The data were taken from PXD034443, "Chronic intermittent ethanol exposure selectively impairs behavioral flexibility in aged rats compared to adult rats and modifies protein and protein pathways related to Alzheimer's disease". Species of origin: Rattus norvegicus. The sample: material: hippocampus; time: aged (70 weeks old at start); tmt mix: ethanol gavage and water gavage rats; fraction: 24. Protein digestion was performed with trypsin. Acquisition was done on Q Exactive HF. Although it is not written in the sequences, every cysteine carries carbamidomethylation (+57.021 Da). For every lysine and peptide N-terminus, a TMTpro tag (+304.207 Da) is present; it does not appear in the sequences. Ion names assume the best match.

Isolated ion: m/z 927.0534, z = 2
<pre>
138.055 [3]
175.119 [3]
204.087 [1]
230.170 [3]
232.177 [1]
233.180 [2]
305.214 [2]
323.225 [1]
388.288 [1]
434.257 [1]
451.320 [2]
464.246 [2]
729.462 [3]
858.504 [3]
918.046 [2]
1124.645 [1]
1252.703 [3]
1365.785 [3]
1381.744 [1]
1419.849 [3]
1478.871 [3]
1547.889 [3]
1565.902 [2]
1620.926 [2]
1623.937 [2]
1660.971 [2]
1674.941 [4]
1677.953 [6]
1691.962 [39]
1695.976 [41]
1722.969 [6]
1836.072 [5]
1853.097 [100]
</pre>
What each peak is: p (1853.097), y9 (1419.849), y1 (175.119), y6 (729.462), b8-H2O (1547.889), b5 (1252.703), b7 (1478.871), b6 (1365.785), y7 (858.504), b8 (1565.902), cleaved tag (305.214), p-H2O 2+ (918.046), b9-H2O (1660.971), b4 (1124.645), b1 (434.257)
Leading candidate: EKEEQLLSLR [0.90]
Modifications: only the fixed ones
Molecular formula: C69[13C]14H143N17[15N]4O25
Monoisotopic mass: 1852.0915 Da
Matched intensity: 53%
Cleavages seen: 8 of 9
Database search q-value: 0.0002
Residues whose order the peaks leave open: K2-E3